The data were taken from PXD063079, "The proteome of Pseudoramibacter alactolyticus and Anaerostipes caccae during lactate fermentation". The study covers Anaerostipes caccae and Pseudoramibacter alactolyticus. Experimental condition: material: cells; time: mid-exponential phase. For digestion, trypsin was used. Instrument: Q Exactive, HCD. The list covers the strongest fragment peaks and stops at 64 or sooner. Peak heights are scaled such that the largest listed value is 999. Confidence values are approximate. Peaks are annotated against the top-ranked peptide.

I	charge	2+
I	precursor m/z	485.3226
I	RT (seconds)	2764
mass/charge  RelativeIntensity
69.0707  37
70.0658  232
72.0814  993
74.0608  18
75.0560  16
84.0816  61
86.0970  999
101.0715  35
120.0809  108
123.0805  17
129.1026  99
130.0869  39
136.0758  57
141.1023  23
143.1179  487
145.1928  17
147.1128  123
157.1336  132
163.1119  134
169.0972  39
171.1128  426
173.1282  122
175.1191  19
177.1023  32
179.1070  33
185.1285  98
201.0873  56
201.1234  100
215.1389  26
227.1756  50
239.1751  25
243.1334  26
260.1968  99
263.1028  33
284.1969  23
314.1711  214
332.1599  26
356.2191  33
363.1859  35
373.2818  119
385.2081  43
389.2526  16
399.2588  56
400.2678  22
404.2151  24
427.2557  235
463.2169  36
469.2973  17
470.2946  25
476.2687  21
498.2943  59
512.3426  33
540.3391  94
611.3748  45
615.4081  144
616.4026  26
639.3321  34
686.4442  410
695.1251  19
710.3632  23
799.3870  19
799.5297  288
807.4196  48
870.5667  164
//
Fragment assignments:
- Imm-V, 72.0814
- Imm-K-NH3, 84.0816
- Imm-L/I, 86.0970
- y1-H2O+, 129.1026
- y1-NH3+, 130.0869
- a2+, 143.1179
- y1+, 147.1128
- int(AI-CO), 157.1336
- b2+, 171.1128
- int(AI), 185.1285
- int(AE), 201.0873
- int(EI-CO), 215.1389
- int(IL), 227.1756
- int(EI), 243.1334
- y2+, 260.1968
- b3+, 284.1969
- int(IAE), 314.1711
- int(EIL), 356.2191
- y3+, 373.2818
- int(AIAE), 385.2081
- y7++, 400.2678
- int(IAEI), 427.2557
- y5+, 615.4081
- y6+, 686.4442
- y7+, 799.5297
- y8+, 870.5667
Suggested sequence: VAIAEILLK
Reliability: almost certain
PTMs: none
Share of listed intensity explained: 76%
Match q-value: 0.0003
Source protein: Small ribosomal subunit protein uS8 (rpsH, B0MGV1)
Position in protein: 34-42
Taxon: Anaerostipes caccae
Measured neutral mass: 968.631 Da